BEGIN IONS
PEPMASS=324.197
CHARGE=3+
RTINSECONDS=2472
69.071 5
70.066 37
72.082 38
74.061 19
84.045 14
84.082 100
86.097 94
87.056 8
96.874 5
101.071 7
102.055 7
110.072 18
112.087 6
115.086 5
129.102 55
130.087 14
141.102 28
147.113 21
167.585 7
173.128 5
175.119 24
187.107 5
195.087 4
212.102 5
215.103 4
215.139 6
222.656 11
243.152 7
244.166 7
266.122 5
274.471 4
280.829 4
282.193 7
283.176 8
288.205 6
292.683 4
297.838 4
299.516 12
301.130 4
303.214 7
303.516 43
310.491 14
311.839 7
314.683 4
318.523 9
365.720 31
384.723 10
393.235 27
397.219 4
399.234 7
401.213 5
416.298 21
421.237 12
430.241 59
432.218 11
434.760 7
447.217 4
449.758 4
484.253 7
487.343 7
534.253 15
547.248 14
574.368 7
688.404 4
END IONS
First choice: K[Carbamidomethyl]PNSALRK, probability 60% or [Carbamidomethyl]-KPNSALRK, probability 25%
The site of the modification is ambiguous.
Explained peaks (top candidate): P immonium (70.066), y1++ (74.061), K-NH3 immonium (84.082), L/I immonium (86.097), N immonium (87.056), R-NH3 immonium (112.087), y1-H2O (129.102), y1-NH3 (130.087), y1 (147.113), b2 (283.176), y2 (303.214), p-NH3+++ (318.523), y7-NH3++ (384.723), y7++ (393.235), b3 (397.219), y3 (416.298), b4 (484.253), y5 (574.368), y6 (688.404)

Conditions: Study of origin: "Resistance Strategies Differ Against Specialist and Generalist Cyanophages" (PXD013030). Sample details: organism: Synechococcus; treatment: cyanophage infection. Digestion of the proteins employed trypsin. The spectra come from Q Exactive, and fragmentation was by HCD.